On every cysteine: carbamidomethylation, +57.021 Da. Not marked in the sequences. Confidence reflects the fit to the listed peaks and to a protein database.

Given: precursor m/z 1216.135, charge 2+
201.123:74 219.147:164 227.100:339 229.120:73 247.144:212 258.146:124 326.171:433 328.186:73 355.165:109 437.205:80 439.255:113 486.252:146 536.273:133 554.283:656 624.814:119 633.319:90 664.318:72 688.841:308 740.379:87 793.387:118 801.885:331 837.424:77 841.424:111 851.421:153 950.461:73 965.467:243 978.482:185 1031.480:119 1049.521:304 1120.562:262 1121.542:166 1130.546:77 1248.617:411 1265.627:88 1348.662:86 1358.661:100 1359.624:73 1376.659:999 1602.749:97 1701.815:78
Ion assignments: 1376.659 is b13 | 554.283 is internal-PEVLD | 326.171 is internal-PEV | 1248.617 is b12 | 801.885 is b15^2+ | 688.841 is b13^2+ | 1049.521 is b10 | 1120.562 is b11 | 965.467 is b18^2+ | 247.144 is b2 | 978.482 is b9 | 219.147 is a2 | 851.421 is b16^2+ | 258.146 is internal-ISG | 624.814 is b12^2+ | 793.387 is b15-NH3^2+ | 439.255 is internal-PEVL | 841.424 is b8 | 355.165 is internal-QPE | 1358.661 is b13-H2O | 1602.749 is b15 | 740.379 is b7 | 1701.815 is b16 | 201.123 is internal-IS | 229.120 is internal-EV | 328.186 is internal-VLD | 1359.624 is b13-NH3
Sequences that fit:
1. VFVGAEHTHAAQQPEVLDISGLI | 99%
Modified residues: none | Calculated monoisotopic mass: 2430.2543 Da | Bond coverage: 11 of 22 | Taxon: Streptococcus pneumoniae | Residues the ladder does not order: V1-F2, V3-H7, P14-E15, L17-D18, I19-I23

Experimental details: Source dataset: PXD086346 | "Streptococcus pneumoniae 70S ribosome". The sample was prepared from Streptococcus pneumoniae TIGR4. Sample conditions: strain: TIGR4; material: purified 70S ribosome; genotype: wild type; extract: in-gel trypsin digest, three gel slices. Proteins were digested with trypsin. MS/MS acquired on Q Exactive HF.